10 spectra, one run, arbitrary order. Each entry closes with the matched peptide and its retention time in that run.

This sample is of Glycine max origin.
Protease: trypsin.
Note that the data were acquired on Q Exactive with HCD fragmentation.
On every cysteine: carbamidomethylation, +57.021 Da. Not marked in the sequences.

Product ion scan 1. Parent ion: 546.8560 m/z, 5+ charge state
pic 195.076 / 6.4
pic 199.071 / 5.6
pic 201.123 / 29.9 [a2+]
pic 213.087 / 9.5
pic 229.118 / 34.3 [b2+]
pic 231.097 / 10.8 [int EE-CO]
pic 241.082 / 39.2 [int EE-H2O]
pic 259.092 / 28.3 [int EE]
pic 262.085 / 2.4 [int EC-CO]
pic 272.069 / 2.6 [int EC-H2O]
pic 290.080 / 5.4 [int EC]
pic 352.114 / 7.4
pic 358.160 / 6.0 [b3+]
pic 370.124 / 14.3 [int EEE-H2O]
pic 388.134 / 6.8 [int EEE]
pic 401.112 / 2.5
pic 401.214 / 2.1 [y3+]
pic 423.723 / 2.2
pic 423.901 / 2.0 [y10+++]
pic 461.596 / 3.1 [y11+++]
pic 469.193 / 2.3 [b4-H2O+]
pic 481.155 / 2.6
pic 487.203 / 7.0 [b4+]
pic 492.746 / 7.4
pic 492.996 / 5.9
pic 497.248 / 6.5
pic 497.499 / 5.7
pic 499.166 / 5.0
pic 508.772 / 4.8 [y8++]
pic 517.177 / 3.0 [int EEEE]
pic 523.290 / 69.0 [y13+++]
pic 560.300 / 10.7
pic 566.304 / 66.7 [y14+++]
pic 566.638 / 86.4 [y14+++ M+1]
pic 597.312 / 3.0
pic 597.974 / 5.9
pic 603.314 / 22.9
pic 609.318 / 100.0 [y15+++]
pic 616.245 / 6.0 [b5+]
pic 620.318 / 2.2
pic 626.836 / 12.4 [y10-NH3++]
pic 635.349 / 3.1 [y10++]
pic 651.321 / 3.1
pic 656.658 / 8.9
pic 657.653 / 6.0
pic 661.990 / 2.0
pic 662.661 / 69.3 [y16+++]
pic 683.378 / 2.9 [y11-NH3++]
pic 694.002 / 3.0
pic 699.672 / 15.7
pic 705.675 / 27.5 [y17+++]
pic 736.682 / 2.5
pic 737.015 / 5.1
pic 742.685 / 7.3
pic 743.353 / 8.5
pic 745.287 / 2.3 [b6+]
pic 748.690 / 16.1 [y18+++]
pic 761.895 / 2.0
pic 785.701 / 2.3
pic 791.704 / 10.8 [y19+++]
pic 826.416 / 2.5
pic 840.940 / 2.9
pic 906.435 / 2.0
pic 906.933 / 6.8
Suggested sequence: VEEEEECEEGQIPRPRPQHPER [0.99]
RT: 22.5 min

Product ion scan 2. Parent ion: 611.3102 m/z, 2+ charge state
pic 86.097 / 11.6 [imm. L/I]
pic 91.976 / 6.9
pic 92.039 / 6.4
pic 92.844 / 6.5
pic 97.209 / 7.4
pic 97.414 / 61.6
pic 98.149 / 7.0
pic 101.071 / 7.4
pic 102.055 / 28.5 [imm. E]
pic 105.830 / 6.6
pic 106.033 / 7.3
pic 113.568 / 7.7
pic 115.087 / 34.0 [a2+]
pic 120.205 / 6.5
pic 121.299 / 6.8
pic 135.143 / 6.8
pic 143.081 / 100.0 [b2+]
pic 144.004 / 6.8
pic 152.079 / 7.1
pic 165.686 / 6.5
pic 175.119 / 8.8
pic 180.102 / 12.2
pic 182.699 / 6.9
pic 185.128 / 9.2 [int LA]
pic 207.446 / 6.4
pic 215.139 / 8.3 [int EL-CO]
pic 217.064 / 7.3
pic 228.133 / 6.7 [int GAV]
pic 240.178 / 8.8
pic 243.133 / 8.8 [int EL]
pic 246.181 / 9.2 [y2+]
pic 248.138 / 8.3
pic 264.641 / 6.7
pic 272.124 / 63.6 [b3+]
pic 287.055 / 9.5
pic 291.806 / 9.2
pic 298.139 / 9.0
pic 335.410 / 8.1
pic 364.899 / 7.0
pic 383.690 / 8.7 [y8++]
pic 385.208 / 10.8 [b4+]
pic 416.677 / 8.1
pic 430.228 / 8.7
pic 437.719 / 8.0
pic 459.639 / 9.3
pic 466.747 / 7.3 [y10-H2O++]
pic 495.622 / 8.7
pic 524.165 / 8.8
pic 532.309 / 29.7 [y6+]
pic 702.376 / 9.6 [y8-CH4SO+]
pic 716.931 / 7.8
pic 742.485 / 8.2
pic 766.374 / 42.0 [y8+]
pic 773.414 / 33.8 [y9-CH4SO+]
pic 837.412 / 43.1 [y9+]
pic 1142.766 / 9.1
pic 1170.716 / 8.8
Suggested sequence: AAELASM(+15.99)SAGAVK [0.99]
RT: 28.4 min

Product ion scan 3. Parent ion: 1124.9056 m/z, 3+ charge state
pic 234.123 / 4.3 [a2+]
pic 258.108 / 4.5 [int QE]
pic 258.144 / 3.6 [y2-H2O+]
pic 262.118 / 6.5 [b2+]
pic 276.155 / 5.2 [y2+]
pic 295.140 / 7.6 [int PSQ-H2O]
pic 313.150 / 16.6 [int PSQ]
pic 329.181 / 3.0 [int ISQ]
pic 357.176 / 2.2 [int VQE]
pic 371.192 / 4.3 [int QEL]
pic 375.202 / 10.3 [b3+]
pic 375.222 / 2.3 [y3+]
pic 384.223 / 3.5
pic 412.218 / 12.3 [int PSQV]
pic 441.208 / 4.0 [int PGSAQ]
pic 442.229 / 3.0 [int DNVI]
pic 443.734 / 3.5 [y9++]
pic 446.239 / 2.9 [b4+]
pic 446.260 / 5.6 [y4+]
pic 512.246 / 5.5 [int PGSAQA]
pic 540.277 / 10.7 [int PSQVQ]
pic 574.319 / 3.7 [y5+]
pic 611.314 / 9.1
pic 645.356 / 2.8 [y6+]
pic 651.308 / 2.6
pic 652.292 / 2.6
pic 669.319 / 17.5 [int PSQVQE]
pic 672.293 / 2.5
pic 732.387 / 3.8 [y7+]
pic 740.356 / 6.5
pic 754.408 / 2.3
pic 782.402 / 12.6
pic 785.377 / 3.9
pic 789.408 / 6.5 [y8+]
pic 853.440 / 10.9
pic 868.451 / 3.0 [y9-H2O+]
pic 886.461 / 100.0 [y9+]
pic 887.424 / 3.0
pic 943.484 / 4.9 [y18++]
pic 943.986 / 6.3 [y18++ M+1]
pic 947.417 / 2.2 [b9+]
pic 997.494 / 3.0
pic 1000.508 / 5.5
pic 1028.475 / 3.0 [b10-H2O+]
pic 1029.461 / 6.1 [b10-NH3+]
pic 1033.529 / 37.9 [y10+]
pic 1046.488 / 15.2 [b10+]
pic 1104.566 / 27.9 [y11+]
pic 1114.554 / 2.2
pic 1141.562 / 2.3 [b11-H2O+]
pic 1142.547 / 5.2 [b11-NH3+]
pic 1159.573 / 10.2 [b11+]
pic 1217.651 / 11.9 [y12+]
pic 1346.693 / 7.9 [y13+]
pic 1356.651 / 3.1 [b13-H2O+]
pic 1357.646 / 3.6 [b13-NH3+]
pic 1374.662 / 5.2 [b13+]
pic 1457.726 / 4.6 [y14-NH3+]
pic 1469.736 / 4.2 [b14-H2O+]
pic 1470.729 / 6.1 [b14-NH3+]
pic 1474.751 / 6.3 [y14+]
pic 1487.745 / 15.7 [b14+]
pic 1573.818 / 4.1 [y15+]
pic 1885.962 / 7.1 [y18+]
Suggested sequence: NFLAGSQDNVISQIPSQVQELAFPGSAQAVEK [0.99]
RT: 53.8 min

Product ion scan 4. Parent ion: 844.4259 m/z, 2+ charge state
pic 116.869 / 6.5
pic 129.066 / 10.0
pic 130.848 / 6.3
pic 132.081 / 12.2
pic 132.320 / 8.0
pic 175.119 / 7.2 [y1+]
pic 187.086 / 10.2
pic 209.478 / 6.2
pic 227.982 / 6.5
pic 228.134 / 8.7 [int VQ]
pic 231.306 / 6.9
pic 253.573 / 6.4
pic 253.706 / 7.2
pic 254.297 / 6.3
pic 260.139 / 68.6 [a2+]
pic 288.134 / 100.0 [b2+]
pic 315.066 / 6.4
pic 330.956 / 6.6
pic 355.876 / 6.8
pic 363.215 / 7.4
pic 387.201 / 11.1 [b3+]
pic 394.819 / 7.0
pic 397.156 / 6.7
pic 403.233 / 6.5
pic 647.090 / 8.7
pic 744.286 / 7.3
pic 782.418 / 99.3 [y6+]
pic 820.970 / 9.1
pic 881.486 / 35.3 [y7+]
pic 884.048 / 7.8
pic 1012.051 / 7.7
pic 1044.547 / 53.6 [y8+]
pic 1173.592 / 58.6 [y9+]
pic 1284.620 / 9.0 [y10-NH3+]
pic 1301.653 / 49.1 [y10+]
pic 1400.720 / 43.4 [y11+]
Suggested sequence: TWVQEYVPLYYAR [0.99]
RT: 46.9 min

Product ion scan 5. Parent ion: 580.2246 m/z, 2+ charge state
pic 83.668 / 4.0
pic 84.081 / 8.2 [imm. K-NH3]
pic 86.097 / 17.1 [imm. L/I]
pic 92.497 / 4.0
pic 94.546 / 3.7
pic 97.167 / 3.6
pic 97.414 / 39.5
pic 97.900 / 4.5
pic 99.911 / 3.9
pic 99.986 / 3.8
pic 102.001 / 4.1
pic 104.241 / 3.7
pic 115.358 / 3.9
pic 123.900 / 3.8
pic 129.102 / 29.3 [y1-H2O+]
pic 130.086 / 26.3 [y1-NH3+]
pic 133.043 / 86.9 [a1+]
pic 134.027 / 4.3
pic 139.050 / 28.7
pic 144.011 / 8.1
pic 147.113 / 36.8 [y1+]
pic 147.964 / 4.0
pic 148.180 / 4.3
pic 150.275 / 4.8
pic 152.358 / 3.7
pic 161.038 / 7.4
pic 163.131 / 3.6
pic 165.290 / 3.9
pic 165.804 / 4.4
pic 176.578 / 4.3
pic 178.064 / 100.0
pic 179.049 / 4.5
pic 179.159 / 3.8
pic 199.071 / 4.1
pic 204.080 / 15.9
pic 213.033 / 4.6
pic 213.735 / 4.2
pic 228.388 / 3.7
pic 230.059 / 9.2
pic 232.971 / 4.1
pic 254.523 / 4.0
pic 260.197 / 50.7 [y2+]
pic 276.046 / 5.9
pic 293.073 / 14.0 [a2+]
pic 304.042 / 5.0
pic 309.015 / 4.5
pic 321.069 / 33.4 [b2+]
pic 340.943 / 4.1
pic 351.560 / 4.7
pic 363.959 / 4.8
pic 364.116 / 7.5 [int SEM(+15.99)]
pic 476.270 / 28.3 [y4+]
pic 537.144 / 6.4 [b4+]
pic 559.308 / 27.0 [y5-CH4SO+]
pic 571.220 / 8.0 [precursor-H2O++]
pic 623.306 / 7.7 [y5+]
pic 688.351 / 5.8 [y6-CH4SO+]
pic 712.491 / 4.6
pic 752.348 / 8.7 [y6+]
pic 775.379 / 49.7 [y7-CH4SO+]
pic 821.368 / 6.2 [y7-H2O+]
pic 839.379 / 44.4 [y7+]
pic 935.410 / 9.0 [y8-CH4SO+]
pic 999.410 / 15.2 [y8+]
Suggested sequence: CCSEM(+15.99)SELK [0.99]
RT: 22.7 min

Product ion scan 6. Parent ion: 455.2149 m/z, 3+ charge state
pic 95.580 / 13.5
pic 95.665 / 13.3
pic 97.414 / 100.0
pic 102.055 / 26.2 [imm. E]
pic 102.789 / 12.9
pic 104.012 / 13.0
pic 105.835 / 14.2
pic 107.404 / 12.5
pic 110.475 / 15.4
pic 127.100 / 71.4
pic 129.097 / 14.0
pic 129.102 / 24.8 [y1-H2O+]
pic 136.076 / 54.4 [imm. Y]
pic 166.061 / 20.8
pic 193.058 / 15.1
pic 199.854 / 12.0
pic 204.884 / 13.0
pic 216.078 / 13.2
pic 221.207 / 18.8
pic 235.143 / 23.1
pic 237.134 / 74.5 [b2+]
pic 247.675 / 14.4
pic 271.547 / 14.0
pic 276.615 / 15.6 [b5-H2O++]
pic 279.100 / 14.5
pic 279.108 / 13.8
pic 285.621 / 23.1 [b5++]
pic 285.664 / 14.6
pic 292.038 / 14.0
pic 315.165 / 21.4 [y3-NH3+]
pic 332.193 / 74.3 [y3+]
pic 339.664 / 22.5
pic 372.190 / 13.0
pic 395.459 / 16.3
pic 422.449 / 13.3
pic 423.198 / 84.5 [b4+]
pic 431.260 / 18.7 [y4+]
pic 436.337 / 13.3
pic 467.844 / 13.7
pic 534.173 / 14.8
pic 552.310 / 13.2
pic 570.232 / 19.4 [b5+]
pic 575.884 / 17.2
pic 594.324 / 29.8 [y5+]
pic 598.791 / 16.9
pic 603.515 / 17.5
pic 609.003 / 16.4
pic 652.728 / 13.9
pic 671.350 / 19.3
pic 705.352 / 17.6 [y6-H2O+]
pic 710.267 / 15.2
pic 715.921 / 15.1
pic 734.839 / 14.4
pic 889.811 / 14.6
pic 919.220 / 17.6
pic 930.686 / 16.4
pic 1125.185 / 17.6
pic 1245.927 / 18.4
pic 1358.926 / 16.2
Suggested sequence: HVADM(+15.99)AEYVGQK [0.99]
RT: 26.9 min

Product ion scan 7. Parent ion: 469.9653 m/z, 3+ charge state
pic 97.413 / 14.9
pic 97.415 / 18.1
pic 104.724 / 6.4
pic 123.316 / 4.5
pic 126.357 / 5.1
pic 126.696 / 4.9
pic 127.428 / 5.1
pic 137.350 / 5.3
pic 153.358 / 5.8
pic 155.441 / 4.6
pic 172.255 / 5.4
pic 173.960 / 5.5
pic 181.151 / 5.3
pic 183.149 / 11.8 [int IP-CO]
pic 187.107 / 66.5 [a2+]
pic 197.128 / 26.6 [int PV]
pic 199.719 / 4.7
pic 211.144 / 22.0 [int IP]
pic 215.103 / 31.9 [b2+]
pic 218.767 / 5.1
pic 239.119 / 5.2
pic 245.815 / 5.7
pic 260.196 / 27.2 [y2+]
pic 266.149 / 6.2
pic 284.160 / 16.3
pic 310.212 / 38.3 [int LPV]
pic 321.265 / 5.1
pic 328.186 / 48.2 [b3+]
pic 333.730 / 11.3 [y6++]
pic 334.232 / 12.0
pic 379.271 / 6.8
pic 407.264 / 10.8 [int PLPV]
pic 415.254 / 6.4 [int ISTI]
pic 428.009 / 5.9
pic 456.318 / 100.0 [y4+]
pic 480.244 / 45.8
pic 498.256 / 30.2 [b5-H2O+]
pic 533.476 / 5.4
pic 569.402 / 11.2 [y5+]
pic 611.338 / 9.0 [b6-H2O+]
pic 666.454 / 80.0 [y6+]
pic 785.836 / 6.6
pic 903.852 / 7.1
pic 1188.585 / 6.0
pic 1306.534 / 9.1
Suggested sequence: DVISTIIPLPVIK [0.99]
RT: 54.6 min

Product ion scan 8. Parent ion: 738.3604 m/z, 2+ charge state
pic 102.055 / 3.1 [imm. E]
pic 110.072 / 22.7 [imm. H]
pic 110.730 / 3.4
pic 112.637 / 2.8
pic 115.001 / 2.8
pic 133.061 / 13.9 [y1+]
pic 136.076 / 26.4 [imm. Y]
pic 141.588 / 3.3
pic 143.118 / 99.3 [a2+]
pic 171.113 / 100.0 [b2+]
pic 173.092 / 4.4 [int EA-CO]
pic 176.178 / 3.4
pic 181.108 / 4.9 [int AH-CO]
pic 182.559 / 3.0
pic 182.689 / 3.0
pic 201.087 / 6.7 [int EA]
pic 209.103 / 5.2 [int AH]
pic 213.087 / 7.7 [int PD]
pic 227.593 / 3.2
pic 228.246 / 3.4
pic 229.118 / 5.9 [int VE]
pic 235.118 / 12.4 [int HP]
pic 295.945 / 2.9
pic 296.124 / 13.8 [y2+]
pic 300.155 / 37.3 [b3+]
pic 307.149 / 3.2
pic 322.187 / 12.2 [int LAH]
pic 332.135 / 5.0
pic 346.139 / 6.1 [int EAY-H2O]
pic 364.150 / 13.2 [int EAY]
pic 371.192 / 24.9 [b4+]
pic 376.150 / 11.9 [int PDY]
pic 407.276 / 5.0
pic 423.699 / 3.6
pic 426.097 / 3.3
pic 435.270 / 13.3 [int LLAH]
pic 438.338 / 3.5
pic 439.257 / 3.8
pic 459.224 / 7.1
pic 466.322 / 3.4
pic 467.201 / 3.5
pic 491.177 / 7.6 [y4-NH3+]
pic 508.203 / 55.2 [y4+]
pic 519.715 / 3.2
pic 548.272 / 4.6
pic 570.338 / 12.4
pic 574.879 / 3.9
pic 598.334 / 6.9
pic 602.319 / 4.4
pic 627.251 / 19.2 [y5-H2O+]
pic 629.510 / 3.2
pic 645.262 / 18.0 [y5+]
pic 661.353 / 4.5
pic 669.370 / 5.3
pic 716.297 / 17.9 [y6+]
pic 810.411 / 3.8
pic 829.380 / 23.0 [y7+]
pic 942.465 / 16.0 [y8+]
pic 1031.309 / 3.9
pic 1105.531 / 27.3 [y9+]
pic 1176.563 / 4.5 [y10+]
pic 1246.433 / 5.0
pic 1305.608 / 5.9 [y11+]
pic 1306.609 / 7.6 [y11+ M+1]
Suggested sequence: AVEAYLLAHPDYN [0.99]
RT: 36.6 min

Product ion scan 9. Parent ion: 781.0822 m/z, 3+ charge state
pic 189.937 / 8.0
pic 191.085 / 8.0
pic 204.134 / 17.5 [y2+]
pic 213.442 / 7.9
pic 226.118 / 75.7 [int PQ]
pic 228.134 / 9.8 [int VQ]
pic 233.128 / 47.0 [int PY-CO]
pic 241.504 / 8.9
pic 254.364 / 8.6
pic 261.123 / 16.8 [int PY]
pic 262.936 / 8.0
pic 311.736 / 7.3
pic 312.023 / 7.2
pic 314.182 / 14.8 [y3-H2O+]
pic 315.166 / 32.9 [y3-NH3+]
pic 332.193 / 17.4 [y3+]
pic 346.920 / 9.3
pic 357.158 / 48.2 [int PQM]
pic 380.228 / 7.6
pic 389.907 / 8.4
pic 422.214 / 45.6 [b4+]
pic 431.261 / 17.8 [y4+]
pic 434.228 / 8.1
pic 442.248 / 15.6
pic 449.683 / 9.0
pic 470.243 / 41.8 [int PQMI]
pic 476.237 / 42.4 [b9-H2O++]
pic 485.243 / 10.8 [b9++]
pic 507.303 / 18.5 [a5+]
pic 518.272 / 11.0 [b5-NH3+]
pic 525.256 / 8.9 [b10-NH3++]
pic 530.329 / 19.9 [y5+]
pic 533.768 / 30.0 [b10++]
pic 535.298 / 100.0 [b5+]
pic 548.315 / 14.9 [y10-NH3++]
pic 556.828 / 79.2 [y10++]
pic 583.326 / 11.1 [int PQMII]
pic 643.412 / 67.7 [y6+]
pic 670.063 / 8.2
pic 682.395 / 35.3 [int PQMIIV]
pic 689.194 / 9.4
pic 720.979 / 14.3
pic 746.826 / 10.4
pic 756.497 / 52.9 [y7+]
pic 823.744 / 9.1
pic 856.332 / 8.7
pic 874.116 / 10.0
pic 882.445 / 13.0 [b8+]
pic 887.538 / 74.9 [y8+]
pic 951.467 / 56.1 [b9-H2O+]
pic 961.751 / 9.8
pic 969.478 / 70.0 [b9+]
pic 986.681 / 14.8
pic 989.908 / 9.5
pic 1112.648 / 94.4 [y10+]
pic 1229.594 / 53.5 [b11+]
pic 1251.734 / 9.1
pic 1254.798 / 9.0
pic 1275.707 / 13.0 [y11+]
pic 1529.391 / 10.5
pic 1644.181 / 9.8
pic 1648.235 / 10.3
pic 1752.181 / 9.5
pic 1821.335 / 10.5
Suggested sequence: NGLHLPSYSPYPQMIIVVQGK [0.99]
RT: 47.5 min

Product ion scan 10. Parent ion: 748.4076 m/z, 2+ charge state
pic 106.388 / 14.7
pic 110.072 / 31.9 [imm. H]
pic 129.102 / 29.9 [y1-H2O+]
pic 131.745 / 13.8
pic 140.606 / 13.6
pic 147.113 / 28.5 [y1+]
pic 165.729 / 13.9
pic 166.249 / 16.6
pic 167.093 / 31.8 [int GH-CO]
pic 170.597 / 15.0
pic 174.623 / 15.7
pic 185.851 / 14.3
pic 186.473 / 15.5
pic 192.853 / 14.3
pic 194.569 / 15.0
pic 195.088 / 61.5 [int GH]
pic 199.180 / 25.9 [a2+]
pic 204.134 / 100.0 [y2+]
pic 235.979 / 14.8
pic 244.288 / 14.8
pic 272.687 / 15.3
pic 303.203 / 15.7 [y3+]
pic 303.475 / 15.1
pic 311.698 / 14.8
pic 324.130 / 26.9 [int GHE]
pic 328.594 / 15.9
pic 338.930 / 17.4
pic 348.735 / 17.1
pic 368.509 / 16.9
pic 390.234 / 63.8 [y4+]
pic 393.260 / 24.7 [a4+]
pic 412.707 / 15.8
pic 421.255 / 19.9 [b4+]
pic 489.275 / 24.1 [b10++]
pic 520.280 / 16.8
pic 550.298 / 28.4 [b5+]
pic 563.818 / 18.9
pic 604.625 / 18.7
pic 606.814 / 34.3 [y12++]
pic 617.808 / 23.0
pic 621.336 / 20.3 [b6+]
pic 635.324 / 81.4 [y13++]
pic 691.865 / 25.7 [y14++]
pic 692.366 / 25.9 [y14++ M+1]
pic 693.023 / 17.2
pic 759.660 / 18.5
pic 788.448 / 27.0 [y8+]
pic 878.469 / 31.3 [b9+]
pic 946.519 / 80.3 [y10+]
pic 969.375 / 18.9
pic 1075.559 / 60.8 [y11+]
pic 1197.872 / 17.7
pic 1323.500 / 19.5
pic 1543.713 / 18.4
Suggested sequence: ILGHEASGIVESVGK [0.99]
RT: 30.8 min